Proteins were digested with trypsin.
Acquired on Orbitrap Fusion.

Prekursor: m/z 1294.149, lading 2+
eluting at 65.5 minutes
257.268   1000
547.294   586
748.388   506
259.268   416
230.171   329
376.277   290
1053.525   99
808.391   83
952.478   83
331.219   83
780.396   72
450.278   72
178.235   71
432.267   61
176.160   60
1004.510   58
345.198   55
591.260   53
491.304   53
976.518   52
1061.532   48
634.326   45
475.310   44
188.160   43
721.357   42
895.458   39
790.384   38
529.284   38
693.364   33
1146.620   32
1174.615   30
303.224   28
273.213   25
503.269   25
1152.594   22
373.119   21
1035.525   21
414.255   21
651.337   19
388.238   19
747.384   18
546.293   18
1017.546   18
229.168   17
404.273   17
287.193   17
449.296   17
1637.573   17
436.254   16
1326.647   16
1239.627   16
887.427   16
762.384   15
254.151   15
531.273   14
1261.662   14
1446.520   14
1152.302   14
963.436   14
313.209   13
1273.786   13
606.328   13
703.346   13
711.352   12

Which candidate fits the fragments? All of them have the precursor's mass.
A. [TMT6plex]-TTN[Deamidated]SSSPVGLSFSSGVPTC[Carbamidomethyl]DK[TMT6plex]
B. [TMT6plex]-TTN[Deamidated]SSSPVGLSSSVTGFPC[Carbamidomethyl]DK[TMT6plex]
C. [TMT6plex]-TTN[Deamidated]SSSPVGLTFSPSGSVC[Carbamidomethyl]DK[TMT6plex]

[TMT6plex]-TTN[Deamidated]SSSPVGLSSSVTGFPC[Carbamidomethyl]DK[TMT6plex], option B. For the b and y ions, the match counts are 14 for A, 19 for B and 12 for C.

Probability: 99%
Marked peaks: intact tag (230.171), int. PVG (254.151), a1 (303.224), b1 (331.219), int. PC[Carbamidomethyl]D (373.119), y1 (376.277), a2 (404.273), b2-H2O (414.255), b2 (432.267), y2 (491.304), b3-H2O (529.284), b3 (547.294), a4 (606.328), b4 (634.326), y3 (651.337), a5 (693.364), b5-H2O (703.346), b5 (721.357), y4 (748.388), a6 (780.396), b6-H2O (790.384), b6 (808.391), b7-H2O (887.427), y5 (895.458), y6 (952.478), a8 (976.518), b8 (1004.510), y7-H2O (1035.525), y7 (1053.525), b9 (1061.532), a10 (1146.620), y8 (1152.594), b10 (1174.615), y9 (1239.627), y10 (1326.647)